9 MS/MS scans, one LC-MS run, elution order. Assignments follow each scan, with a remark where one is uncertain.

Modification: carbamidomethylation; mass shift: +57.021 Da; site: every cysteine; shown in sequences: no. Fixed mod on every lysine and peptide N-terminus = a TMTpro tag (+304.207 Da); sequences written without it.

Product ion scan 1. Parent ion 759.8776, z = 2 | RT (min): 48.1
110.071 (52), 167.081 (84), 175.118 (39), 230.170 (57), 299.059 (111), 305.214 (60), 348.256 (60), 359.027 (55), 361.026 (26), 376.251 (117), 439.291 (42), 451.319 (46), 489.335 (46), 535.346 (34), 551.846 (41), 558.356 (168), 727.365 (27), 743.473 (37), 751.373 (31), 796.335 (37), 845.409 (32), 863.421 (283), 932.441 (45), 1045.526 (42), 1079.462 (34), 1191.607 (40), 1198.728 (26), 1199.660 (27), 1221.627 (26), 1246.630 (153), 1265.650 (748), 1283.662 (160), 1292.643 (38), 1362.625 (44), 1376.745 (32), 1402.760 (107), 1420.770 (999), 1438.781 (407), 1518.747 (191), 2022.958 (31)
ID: AIS[Phospho]PTSATSSGR, 90%
Annotation: 175.118 (y1); 863.421 (y9); 376.251 (b1); 489.335 (b2); 845.409 (y9-H2O); 932.441 (y10-H3PO4); 1045.526 (y11-H3PO4); 558.356 (b3-H3PO4); 348.256 (a1); 751.373 (precursor-NH3 2+); 1518.747 (precursor); 305.214 (cleaved tag)

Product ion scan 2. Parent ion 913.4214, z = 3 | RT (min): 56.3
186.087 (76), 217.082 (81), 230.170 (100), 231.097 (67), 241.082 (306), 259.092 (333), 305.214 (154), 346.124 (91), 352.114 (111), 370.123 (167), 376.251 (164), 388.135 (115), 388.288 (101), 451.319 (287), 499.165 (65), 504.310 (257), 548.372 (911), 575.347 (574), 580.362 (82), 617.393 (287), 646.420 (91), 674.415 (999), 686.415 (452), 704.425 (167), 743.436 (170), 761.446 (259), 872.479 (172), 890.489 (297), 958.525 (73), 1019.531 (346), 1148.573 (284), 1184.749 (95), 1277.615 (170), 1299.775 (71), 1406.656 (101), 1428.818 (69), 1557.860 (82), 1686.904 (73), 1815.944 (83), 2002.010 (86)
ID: AQAVSEEEEEEEGQSSS[Phospho]PK, 95%
Annotation: 451.319 (y1); 548.372 (y2); 376.251 (b1); 504.310 (b2); 575.347 (b3); 674.415 (b4); 761.446 (b5); 890.489 (b6); 1019.531 (b7); 1148.573 (b8); 1277.615 (b9); 1406.656 (b10); 617.393 (y3-H3PO4); 704.425 (y4-H3PO4); 743.436 (b5-H2O); 872.479 (b6-H2O); 646.420 (a4); 186.087 (int. GQ); 217.082 (int. SE); 231.097 (int. EE-CO); 241.082 (int. EE-H2O); 259.092 (int. EE); 346.124 (int. SEE); 370.123 (int. EEE-H2O); 388.135 (int. EEE); 305.214 (cleaved tag)

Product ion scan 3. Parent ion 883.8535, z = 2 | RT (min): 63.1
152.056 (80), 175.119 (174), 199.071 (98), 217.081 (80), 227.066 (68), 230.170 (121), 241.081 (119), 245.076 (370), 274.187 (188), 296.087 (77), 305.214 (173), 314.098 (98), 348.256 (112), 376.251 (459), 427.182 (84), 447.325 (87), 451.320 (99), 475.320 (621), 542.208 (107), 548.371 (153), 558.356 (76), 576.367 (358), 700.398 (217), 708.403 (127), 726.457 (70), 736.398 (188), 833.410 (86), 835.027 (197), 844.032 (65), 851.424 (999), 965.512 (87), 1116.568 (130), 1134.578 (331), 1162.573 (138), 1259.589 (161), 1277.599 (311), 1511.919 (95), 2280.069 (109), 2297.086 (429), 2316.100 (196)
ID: AVTCDIS[Phospho]EDEED, 99%
Annotation: 376.251 (b1); 475.320 (b2); 576.367 (b3); 736.398 (b4); 851.424 (b5); 245.076 (y2-H2O); 558.356 (b3-H2O); 833.410 (b5-H2O); 1162.573 (b8-H3PO4); 1277.599 (b9-H3PO4); 348.256 (a1); 447.325 (a2); 548.371 (a3); 708.403 (a4); 305.214 (cleaved tag)

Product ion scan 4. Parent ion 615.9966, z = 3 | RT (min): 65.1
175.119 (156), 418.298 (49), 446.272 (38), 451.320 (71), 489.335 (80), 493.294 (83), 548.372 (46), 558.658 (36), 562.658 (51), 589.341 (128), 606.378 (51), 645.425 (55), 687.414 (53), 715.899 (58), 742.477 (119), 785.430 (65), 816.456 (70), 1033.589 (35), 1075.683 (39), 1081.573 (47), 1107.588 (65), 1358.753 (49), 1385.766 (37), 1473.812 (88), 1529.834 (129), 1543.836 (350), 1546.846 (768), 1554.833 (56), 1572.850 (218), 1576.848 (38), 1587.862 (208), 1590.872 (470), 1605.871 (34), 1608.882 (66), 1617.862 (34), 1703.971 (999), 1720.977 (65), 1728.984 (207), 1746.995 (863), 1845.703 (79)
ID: STITS[Phospho]REIQTAVR, 55% or STIT[Phospho]SREIQTAVR, 30%
Annotation for the first candidate: 175.119 (y1); 446.272 (y4); 687.414 (y6); 816.456 (y7); 493.294 (b2); 606.378 (b3)

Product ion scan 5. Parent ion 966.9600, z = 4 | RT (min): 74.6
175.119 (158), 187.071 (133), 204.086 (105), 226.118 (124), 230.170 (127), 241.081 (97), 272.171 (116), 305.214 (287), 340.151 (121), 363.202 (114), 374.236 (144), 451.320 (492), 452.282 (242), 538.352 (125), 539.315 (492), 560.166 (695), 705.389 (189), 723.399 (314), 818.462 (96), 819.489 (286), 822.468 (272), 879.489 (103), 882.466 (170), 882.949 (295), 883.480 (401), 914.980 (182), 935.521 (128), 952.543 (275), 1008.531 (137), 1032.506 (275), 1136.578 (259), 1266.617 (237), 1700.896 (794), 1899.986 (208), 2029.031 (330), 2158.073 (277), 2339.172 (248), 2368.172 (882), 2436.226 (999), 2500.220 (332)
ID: FSPSVGEEEPS[Phospho]LEEAQPQQQQQQPM[Oxidation]NIRPR, 90%
Annotation: 175.119 (y1); 272.171 (y2); 882.949 (y14 2+); 452.282 (b1); 539.315 (b2); 723.399 (b4); 822.468 (b5); 879.489 (b6); 1008.531 (b7); 1266.617 (b9); 882.466 (y7-NH3); 1700.896 (y14-CH4SO); 1899.986 (y16-CH4SO); 2029.031 (y17-CH4SO); 2158.073 (y18-CH4SO); 705.389 (b4-H2O); 305.214 (cleaved tag)

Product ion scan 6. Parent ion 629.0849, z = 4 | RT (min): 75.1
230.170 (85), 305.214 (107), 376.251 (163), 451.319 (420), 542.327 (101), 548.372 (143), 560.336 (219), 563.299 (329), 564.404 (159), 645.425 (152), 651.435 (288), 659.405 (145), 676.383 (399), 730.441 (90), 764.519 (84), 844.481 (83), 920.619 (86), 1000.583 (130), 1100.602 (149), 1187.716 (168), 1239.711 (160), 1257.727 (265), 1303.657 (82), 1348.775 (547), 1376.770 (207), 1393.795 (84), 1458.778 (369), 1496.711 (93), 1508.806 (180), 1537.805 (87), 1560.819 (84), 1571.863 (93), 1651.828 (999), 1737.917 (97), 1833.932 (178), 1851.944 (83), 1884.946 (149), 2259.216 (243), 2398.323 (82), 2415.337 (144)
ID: RAPSVANIGS[Phospho]HCDLSLK, 95%
Annotation: 451.319 (y1); 564.404 (y2); 651.435 (y3); 764.519 (y4); 1000.583 (b7); 1496.711 (y10-NH3); 1239.711 (b10-H3PO4); 1376.770 (b11-H3PO4); 1651.828 (b13-H3PO4); 1851.944 (b15-H3PO4); 305.214 (cleaved tag)

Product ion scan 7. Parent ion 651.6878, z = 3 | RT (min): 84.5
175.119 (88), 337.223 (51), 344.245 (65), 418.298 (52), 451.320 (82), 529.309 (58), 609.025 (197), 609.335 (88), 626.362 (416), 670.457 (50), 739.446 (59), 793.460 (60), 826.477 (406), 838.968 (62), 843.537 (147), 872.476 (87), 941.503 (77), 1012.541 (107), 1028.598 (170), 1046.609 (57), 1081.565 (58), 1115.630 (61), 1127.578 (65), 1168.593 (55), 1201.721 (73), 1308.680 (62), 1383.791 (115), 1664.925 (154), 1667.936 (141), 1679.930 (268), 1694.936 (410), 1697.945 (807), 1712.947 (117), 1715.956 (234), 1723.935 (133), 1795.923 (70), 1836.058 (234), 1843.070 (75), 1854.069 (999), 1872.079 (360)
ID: LLRSS[Phospho]ADSLPGPISR, 85% or LLRS[Phospho]SADSLPGPISR, 15%
Annotation for the first candidate: 175.119 (y1); 529.309 (y5); 626.362 (y6); 739.446 (y7); 826.477 (y8); 418.298 (b1); 344.245 (b3 2+); 1127.578 (b7); 609.335 (y6-NH3); 1081.565 (y11-H3PO4); 1168.593 (y12-H3PO4); 670.457 (b3-NH3); 843.537 (b5-H3PO4); 1383.791 (b11-H3PO4)

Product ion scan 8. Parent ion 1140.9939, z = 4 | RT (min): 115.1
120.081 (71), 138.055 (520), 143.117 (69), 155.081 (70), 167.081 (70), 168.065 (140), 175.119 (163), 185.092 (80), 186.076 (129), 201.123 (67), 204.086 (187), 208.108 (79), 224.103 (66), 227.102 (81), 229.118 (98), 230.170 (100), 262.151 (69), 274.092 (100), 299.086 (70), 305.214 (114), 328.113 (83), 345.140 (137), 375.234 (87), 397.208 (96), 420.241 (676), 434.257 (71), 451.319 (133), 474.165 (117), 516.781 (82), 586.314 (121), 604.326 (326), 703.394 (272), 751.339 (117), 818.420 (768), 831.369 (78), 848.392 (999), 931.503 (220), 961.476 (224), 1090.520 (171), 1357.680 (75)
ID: DPSVDITQDLVDESEEERFDDMS[Phospho]S[Phospho]PGLELPSCELSR, 35% or DPSVDITQDLVDES[Phospho]EEERFDDMSS[Phospho]PGLELPSCELSR, 30% or DPSVDIT[Phospho]QDLVDESEEERFDDMSS[Phospho]PGLELPSCELSR, 10% or DPSVDITQDLVDES[Phospho]EEERFDDMS[Phospho]SPGLELPSCELSR, 10%
Annotation for the first candidate: 175.119 (y1); 262.151 (y2); 375.234 (y3); 751.339 (y6); 848.392 (y7); 961.476 (y8); 1090.520 (y9); 1357.680 (y12); 420.241 (b1); 604.326 (b3); 703.394 (b4); 818.420 (b5); 931.503 (b6); 831.369 (y7-NH3); 586.314 (b3-H2O); 155.081 (int. PG); 167.081 (int. PS-H2O); 185.092 (int. PS); 201.123 (int. LS); 229.118 (int. DI); 345.140 (int. TQD); 397.208 (int. PGLE); 474.165 (int. PSCE); 120.081 (immonium F); 305.214 (cleaved tag)

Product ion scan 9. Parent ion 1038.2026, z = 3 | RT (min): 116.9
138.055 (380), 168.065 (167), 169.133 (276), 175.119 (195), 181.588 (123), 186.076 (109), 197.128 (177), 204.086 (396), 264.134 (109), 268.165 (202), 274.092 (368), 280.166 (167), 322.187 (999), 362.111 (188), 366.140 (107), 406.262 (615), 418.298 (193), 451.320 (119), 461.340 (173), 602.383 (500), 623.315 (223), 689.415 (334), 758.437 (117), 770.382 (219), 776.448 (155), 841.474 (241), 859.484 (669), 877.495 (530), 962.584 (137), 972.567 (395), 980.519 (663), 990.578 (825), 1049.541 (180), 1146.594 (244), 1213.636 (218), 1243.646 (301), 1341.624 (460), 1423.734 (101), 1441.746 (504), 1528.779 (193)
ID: TPVSSTLPVATQSPTPPS[Phospho]PLFSVDFR, 99%
Annotation: 175.119 (y1); 322.187 (y2); 623.315 (y5); 770.382 (y6); 980.519 (y8); 1341.624 (y11); 406.262 (b1); 602.383 (b3); 689.415 (b4); 776.448 (b5); 877.495 (b6); 990.578 (b7); 1049.541 (y9-H3PO4); 1146.594 (y10-H3PO4); 1243.646 (y11-H3PO4); 1441.746 (y13-H3PO4); 1528.779 (y14-H3PO4); 758.437 (b5-H2O); 859.484 (b6-H2O); 972.567 (b7-H2O); 962.584 (a7); 169.133 (int. PV-CO); 197.128 (int. PV); 268.165 (int. PVA); 362.111 (int. PPS[Phospho])

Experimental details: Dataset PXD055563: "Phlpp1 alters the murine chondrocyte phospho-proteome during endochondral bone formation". The sample analysed here came from Mus musculus. Conditions of this sample: material: chondrocytes; extract: phosphopeptide enriched (Fe-NTA); fraction: 04. Digestion: trypsin. MS used: Orbitrap Fusion Lumos.